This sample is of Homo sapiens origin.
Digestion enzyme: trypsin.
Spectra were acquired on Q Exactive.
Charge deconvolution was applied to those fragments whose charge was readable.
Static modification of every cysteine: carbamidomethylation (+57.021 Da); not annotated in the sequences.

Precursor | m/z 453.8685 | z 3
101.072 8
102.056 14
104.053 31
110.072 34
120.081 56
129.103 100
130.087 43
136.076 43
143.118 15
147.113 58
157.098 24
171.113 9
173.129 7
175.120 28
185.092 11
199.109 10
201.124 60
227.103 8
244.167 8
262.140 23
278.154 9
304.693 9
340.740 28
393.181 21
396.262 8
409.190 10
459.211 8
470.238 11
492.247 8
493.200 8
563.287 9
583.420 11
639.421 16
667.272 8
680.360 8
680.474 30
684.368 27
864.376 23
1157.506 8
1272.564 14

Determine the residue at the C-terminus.
Lysine, written K.

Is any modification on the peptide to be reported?
Nope.

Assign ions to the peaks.
102.056 is imm(E) | 104.053 is imm(M) | 110.072 is imm(H) | 129.103 is y1-H2O | 130.087 is y1-NH3 | 147.113 is y1 | 157.098 is a2 | 185.092 is b2 | 278.154 is y2 | 409.190 is y3 | 459.211 is y7(2+) | 667.272 is y5 | 1157.506 is y9-H2O | 1272.564 is y10

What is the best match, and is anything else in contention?
1. SPEEHLEEMMK (prob. 99%)

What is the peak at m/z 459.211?
Identity of m/z 459.211: y7(2+) - the last 7 residues (HLEEMMK), charge 2+.